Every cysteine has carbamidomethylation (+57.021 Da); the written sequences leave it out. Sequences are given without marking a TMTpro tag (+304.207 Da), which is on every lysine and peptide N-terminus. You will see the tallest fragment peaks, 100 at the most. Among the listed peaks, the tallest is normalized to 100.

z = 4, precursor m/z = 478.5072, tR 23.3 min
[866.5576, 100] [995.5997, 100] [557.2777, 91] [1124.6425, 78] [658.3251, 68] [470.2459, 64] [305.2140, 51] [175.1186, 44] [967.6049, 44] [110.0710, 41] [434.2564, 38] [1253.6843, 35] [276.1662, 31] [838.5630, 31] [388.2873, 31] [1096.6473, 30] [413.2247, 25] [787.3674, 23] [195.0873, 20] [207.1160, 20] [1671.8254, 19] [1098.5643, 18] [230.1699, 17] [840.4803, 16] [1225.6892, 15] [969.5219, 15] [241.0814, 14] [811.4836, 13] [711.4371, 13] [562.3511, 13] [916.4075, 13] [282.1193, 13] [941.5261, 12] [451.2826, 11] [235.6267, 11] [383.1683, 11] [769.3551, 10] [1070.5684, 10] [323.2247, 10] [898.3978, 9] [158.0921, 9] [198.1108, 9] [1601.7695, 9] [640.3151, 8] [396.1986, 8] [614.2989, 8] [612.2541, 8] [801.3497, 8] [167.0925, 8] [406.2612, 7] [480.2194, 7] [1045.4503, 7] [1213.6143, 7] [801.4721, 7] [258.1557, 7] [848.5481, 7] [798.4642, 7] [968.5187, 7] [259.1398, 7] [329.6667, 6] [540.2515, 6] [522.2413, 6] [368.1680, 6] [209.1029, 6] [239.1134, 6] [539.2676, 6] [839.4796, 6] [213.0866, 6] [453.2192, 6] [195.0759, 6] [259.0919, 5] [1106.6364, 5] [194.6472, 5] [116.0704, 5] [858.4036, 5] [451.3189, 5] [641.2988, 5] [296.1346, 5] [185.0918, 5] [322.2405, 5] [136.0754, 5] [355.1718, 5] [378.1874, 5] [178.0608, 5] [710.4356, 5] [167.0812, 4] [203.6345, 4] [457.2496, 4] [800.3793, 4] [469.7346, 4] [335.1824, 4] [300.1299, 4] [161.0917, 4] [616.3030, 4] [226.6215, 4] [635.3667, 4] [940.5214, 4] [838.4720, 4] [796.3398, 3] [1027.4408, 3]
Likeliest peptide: EKEEETSGHTR
Est. probability: 99%
PTMs: only the fixed ones
Bonds covered: 10 of 10
From protein: DNA mismatch repair protein Msh6 (Msh6, P54276)
Species: Mus musculus
Neutral mass: 1910.000 Da
Fragment assignments: 110.0710 -> imm H; 158.0921 -> y1-NH3; 167.0925 -> internal GH-CO; 175.1186 -> y1; 195.0873 -> internal GH; 198.1108 -> y3-H2O(2+); 207.1160 -> y3(2+); 226.6215 -> y4-H2O(2+); 235.6267 -> y4(2+); 239.1134 -> internal HT; 241.0814 -> internal EE-H2O; 258.1557 -> y2-H2O; 259.0919 -> internal EE; 259.1398 -> y2-NH3; 276.1662 -> y2; 282.1193 -> internal SGH; 296.1346 -> internal GHT; 305.2140 -> whole tag; 329.6667 -> y6(2+); 383.1683 -> internal TSGH; 396.1986 -> y3-NH3; 406.2612 -> a1; 413.2247 -> y3; 434.2564 -> b1; 453.2192 -> y4-NH3; 470.2459 -> y4; 539.2676 -> y5-H2O; 540.2515 -> y5-NH3; 557.2777 -> y5; 562.3511 -> internal KE; 640.3151 -> y6-H2O; 641.2988 -> y6-NH3; 658.3251 -> y6; 769.3551 -> y7-H2O; 787.3674 -> y7; 838.5630 -> a2; 848.5481 -> b2-H2O; 866.5576 -> b2; 898.3978 -> y8-H2O; 916.4075 -> y8; 967.6049 -> a3; 995.5997 -> b3; 1027.4408 -> y9-H2O; 1045.4503 -> y9; 1096.6473 -> a4; 1106.6364 -> b4-H2O; 1124.6425 -> b4; 1225.6892 -> a5; 1253.6843 -> b5

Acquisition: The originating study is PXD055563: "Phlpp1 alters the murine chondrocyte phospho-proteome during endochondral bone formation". Taxonomy: Mus musculus. Sample details: material: chondrocytes; extract: total protein (unenriched); fraction: 04. Proteins were subjected to digestion with trypsin. These spectra were measured on Orbitrap Fusion Lumos.